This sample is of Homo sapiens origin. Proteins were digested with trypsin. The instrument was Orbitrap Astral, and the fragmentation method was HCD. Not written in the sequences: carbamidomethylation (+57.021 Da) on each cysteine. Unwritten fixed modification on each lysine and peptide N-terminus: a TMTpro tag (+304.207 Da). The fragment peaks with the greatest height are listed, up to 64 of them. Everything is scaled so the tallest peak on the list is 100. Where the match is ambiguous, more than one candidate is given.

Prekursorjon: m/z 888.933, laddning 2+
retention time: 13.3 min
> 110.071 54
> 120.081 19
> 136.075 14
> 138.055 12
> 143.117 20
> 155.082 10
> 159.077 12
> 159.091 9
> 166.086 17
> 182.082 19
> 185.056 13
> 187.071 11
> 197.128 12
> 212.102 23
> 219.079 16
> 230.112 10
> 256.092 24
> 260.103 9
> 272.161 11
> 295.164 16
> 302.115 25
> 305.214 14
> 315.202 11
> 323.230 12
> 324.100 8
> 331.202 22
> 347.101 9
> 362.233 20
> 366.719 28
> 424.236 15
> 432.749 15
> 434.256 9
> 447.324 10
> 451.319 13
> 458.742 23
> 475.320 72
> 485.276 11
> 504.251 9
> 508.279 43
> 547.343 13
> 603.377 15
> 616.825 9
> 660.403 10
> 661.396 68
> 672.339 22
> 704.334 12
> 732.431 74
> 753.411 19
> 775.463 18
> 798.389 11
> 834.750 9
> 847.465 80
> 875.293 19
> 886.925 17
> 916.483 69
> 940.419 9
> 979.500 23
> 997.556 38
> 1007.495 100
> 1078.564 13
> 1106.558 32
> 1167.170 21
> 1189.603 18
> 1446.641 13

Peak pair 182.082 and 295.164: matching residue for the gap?
Here the gap is 113.082, a match for leucine or isoleucine (L/I) with its residue mass of 113.084.

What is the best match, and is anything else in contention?
* GLWADCVM(+15.99)ATGLY 99%

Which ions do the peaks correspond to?
Imm-Y 136.075 | Imm-W 159.091 | y1 182.082 | int(ATG-H2O) 212.102 | int(ATG) 230.112 | int(TGL) 272.161 | y2 295.164 | whole tag 305.214 | int(ADC) 347.101 | b1 362.233 | a2 447.324 | b2 475.320 | b3 661.396 | b4 732.431 | b5 847.465 | a6 979.500 | b6 1007.495 | a7 1078.564 | b7 1106.558 | b8-CH4SO 1189.603